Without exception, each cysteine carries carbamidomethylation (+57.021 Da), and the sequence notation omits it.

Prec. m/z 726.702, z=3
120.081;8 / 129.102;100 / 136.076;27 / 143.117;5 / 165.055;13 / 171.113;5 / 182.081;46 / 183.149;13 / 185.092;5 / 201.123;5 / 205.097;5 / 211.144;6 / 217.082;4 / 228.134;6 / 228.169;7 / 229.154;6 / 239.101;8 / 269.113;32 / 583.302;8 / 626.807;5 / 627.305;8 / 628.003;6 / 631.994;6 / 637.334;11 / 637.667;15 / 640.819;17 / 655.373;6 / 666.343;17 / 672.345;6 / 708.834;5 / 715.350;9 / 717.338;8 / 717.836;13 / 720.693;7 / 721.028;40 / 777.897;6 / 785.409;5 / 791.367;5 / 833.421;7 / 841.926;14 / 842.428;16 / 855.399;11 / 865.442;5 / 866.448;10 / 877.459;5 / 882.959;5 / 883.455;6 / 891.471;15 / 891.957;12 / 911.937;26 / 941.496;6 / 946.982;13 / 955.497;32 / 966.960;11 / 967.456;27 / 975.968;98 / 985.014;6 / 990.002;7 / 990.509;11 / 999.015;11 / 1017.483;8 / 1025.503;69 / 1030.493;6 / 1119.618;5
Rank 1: KVQLQEAERRWEEVQSY [0.99]
Calculated mass: 2177.0865 Da | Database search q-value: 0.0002 | From protein: Kinectin (KTN1, Q86UP2) | Neutral mass: 2177.084 Da | Stretches of unproven order: E6-E8, R9-E13
Assignments: 182.081 y1, 269.113 y2, 626.807 y9(2+), 791.367 y12(2+), 855.399 y13(2+), 911.937 y14(2+), 975.968 y15(2+), 1025.503 y16(2+), 228.169 b2, 841.926 b13(2+), 891.471 b14(2+), 955.497 b15(2+), 999.015 b16(2+), 717.836 y11-18(2+), 966.960 y15-18(2+), 967.456 y15-17(2+), 211.144 b2-17, 833.421 b13-17(2+), 882.959 b14-17(2+), 946.982 b15-17(2+), 990.002 b16-18(2+), 990.509 b16-17(2+), 720.693 p-18(3+), 721.028 p-17(3+), 228.134 int VQ, 136.076 Imm-Y, 627.305 y9(2+) iso1, 842.428 b13(2+) iso1, 883.455 b14-17(2+) iso1

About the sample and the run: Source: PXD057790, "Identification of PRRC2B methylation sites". Derived from Homo sapiens. Enzymatic digestion was performed using chymotrypsin. MS instrument: Q Exactive | fragmentation: HCD.